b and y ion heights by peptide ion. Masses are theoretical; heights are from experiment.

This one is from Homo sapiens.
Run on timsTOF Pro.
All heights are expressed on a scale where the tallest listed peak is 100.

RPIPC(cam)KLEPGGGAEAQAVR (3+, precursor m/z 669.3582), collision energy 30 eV
367.245  57 <b3>
433.257  48 <b7++>
473.283  40 <y4>
497.779  60 <b8++>
506.762  88 <y11++>
544.320  24 <y5>
546.305  15 <b9++>
571.283  100 <y12++>
574.816  44 <b10++>
603.327  33 <b11++>
624.329  50 <b5>
631.837  21 <b12++>
673.363  31 <y6>
744.400  45 <y7>
752.424  35 <b6>
801.421  50 <y8>
858.443  17 <y9>
865.508  54 <b7>
915.464  26 <y10>
916.478  7 <b18++>
925.483  20 <y18++>
994.550  60 <b8>
1012.517  77 <y11>
1091.603  15 <b9>
1141.560  22 <y12>
1254.644  26 <y13>
1382.739  32 <y14>

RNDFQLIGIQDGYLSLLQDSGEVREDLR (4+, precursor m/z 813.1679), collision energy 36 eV
394.225  10 <y6++>
472.751  70 <b8++>
532.273  43 <y4>
533.247  41 <b4>
661.305  100 <b5>
679.347  45 <b12++>
765.400  23 <y13++>
774.389  41 <b6>
808.916  20 <y14++>
887.473  25 <b7>
944.495  40 <b8>
975.500  27 <y17++>
1033.013  26 <y18++>
1057.579  60 <b9>
1097.043  88 <y19++>
1182.095  50 <y21++>
1357.686  35 <b12>

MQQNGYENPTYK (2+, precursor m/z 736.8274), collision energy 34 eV
260.106  75 <b2>
388.165  93 <b3>
502.208  62 <b4>
508.277  100 <y4>
559.229  17 <b5>
622.320  55 <y5>
751.362  90 <y6>
914.425  90 <y7>
971.447  30 <y8>
1085.490  37 <y9>
1213.548  90 <y10>
1341.607  75 <y11>

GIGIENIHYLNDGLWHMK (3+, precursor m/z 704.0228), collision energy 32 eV
228.134  30 <b3>
341.218  44 <b4>
386.202  39 <y6++>
415.212  30 <y3>
470.261  29 <b5>
601.292  29 <y4>
638.811  29 <y10++>
707.340  43 <y11++>
714.376  33 <y5>
763.882  16 <y12++>
771.397  39 <y6>
820.904  39 <y13++>
834.447  16 <b8>
885.425  100 <y14++>
886.424  70 <y7>
970.478  93 <y16++>
997.510  24 <b9>
1000.467  34 <y8>
1113.551  34 <y9>
1224.637  36 <b11>
1276.614  7 <y10>
1339.664  8 <b12>
1413.673  37 <y11>
1509.770  17 <b14>
1526.757  7 <y12>

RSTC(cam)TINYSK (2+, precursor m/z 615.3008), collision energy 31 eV
234.145  32 <y2>
345.188  41 <b3>
397.208  35 <y3>
505.219  47 <b4>
511.251  28 <y4>
606.266  88 <b5>
719.350  50 <b6>
833.393  100 <b7>
885.413  54 <y7>
996.457  46 <b8>
1083.489  35 <b9>

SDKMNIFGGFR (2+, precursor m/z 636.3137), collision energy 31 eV
331.161  63 <b3>
379.209  52 <y3>
436.230  40 <y4>
462.202  100 <b4>
576.245  44 <b5>
583.299  73 <y5>
689.329  20 <b6>
696.383  46 <y6>
810.426  47 <y7>
836.397  38 <b7>
941.466  59 <y8>

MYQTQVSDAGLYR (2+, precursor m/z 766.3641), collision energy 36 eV
295.111  31 <b2>
338.182  20 <y2>
423.170  100 <b3>
451.266  9 <y3>
508.288  28 <y4>
524.217  51 <b4>
579.325  99 <y5>
652.276  40 <b5>
694.352  19 <y6>
751.344  44 <b6>
781.384  94 <y7>
880.452  67 <y8>
1008.511  31 <y9>
1109.559  8 <y10>
1237.617  36 <y11>
1400.680  27 <y12>

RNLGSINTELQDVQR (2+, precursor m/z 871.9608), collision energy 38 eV
402.246  79 <y3>
641.373  83 <b6>
758.416  54 <y6>
856.464  48 <b8>
1102.549  42 <y9>
1226.649  52 <b11>
1341.676  92 <b12>
1568.803  100 <b14>

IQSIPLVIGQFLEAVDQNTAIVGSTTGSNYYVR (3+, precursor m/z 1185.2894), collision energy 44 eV
274.187  100 <y2>
329.182  100 <b3>
437.251  62 <y3>
442.266  75 <b4>
600.314  57 <y4>
708.859  71 <y13++>
751.471  92 <b7>
801.389  29 <y6>
858.410  65 <y7>
864.555  50 <b8>
921.577  53 <b9>
959.458  69 <y8>
1060.506  49 <y9>
1179.582  99 <y22++>
1204.559  28 <y11>
1303.628  12 <y12>
1416.712  26 <y13>
1438.830  32 <b13>
1451.733  90 <y27++>
1487.749  26 <y14>
1556.801  54 <y29++>

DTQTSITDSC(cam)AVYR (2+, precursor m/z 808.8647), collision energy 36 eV
338.182  53 <y2>
345.140  66 <b3>
437.251  56 <y3>
446.188  100 <b4>
508.288  52 <y4>
646.304  27 <b6>
668.318  45 <y5>
747.352  20 <b7>
755.350  45 <y6>
862.379  11 <b8>
870.377  45 <y7>
971.425  60 <y8>
1084.509  12 <y9>
1272.589  29 <y11>

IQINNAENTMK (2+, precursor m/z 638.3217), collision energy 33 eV
242.150  56 <b2>
355.234  56 <b3>
493.244  33 <y4>
583.320  68 <b5>
622.286  71 <y5>
693.324  35 <y6>
807.367  51 <y7>
921.409  49 <y8>
1034.494  100 <y9>
1162.552  17 <y10>

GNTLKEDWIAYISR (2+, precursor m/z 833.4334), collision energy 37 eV
375.235  75 <y3>
386.203  77 <b4>
514.298  100 <b5>
538.298  14 <y4>
609.336  37 <y5>
643.341  14 <b6>
722.420  42 <y6>
908.499  51 <y7>
1023.526  52 <y8>
1152.568  14 <y9>
1280.663  34 <y10>
1393.747  48 <y11>
1404.716  14 <b12>

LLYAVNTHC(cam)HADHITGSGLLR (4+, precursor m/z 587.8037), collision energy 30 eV
227.175  100 <b2>
461.276  52 <b4>
545.341  60 <y5>
602.362  49 <y6>
638.841  60 <y12++>
703.410  99 <y7>
718.857  58 <y13++>
766.857  43 <b13++>
787.386  79 <y14++>
816.494  62 <y8>
837.910  58 <y15++>
894.932  49 <y16++>
944.466  85 <y17++>
953.553  58 <y9>
979.984  46 <y18++>
1068.580  11 <y10>
1139.617  12 <y11>
1276.676  12 <y12>